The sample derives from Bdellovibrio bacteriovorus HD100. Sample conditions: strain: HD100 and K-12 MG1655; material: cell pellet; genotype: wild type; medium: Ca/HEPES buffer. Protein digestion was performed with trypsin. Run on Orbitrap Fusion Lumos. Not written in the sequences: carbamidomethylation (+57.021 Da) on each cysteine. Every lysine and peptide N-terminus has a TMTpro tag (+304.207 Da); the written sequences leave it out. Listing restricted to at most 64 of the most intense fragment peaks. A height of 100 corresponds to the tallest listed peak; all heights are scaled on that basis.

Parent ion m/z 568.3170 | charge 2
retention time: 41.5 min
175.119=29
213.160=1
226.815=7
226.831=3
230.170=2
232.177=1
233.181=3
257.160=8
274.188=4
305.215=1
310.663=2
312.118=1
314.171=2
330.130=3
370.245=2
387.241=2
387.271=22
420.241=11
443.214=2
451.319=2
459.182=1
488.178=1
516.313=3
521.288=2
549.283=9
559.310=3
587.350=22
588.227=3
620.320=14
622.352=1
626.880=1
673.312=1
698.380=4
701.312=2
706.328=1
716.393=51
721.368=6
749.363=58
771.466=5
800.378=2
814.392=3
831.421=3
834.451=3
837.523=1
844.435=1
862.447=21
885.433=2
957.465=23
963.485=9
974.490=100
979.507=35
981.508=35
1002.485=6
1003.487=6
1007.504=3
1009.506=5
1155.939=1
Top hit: DEAEIVR
Estimated probability: 0.99
Theoretical neutral mass: 1134.6205 Da; Precursor error: -1.0 ppm; Bonds covered: 6 of 6; Stretches of unproven order: none
Assigned peaks:
mz,ion
749.363,b_4
716.393,y_6
175.119,y_1
587.350,y_5
387.271,y_3
862.447,b_5
620.320,b_3
420.241,b_1
549.283,b_2
257.160,y_2-NH3
721.368,a_4
274.188,y_2
698.380,y_6-H2O
559.310,precursor-H2O^2+
330.130,int(EAE)
834.451,a_5
516.313,y_4
314.171,int(AEI)
370.245,y_3-NH3
521.288,a_2
443.214,int(EAEI)
312.118,int(EAE-H2O)
844.435,b_5-H2O
305.215,intact tag
213.160,int(IV)